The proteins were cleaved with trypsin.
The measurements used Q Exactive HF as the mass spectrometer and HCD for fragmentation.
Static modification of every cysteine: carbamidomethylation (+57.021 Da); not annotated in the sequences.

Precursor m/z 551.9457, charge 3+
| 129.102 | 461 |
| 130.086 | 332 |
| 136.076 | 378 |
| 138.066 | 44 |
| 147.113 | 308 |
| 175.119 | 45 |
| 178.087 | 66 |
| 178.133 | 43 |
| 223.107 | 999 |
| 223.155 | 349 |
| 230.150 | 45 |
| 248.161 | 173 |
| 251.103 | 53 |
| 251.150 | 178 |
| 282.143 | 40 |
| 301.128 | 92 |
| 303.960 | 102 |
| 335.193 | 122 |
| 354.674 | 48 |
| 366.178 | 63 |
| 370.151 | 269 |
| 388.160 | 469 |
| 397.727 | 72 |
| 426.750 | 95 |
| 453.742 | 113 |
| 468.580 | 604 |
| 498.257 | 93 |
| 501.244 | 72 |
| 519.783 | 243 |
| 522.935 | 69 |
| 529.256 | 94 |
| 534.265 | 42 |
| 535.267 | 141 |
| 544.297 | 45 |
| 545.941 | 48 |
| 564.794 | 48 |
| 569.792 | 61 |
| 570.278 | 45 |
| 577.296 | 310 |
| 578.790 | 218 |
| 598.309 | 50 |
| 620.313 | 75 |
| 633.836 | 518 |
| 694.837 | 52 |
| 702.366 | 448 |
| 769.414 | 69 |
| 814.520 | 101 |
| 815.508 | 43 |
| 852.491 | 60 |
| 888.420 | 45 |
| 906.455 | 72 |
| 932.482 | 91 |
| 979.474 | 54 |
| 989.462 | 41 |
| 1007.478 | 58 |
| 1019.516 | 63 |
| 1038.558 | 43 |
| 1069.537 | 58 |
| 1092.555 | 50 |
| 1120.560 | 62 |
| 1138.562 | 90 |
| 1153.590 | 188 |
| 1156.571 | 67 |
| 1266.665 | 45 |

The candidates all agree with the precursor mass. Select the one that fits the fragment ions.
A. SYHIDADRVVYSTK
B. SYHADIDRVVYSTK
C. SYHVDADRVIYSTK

A, namely SYHIDADRVVYSTK.

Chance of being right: 99%
Matched peaks:
a2 223.107
y12^3 468.580
y11^2 633.836
b3 388.160
y1-18 129.102
y12^2 702.366
Imm-Y 136.076
int(HI-28) 223.155
y1-17 130.086
y10^2 577.296
y1 147.113
b3-18 370.151
y9^2 519.783
b10^2 578.790
y10 1153.590
int(HI) 251.150
y2 248.161
y3 335.193
y7^2 426.750
b9^2 529.256
y4 498.257
int(YH) 301.128
b10-18 1138.562
b4 501.244
y13^3 522.935
b10 1156.571
int(HID) 366.178
y7 852.491
b2 251.103
b12-18^2 694.837
parent-18^3 545.941
y11 1266.665
y2-18 230.150
b10-17^2 570.278
y9 1038.558